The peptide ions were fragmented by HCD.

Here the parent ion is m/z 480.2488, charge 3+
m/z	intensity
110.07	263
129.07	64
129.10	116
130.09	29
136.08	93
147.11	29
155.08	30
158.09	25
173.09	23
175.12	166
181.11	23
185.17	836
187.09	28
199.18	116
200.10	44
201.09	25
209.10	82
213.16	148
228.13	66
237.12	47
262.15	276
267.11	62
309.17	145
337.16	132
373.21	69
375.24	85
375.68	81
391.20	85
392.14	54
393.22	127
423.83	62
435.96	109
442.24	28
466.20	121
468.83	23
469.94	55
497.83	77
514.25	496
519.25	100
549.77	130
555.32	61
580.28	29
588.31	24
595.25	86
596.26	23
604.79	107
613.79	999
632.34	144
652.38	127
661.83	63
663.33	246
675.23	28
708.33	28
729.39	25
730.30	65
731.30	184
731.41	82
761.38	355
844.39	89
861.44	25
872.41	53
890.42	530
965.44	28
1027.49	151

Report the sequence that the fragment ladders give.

The precursor, m/z 480.2488 with charge state 3+, has neutral mass 1437.725 Da.

y ladder as read from the C-terminus, with water plus a proton (19.018) as the base:
y1 175.12: +156.10 = R
y2 262.15: +87.03 = S
y3 391.20: +129.05 = possibly E
y4 519.25: +128.05 = Q
y5 632.34: +113.09 = L/I
y6 761.38: +129.04 = E
y7 890.42: +129.04 = E
y8 1027.49: +137.07 = H
End of the y ladder to MH+: 411.24 = a gap (residues unknown)

These steps get as far as (411.24 Da)HEELQ(129.05 Da)SR, leaving the gaps open. Mass does not tell L from I, so L stands for either.

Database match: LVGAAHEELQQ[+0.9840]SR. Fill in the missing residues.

411.24: LVGAA, 411.248 by calculation
129.05: Q[+0.9840], 129.043 by calculation
Calculated mass 1437.721 Da; observed 1437.725 Da.

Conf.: confident, 98%
Fragment matches:
613.79: y11++
185.17: a2
890.42: y7
514.25: y8++
761.38: y6
262.15: y2
110.07: imm H
663.33: y12++
175.12: y1
1027.49: y8
213.16: b2
632.34: y5
337.16: internal GAAH
549.77: y9++
604.79: y11-H2O++
519.25: y4
391.20: y3
209.10: internal AH
228.13: internal VGA
129.07: internal GA
267.11: internal HE
872.41: y7-H2O
200.10: internal GAA
158.09: y1-NH3
181.11: internal AH-CO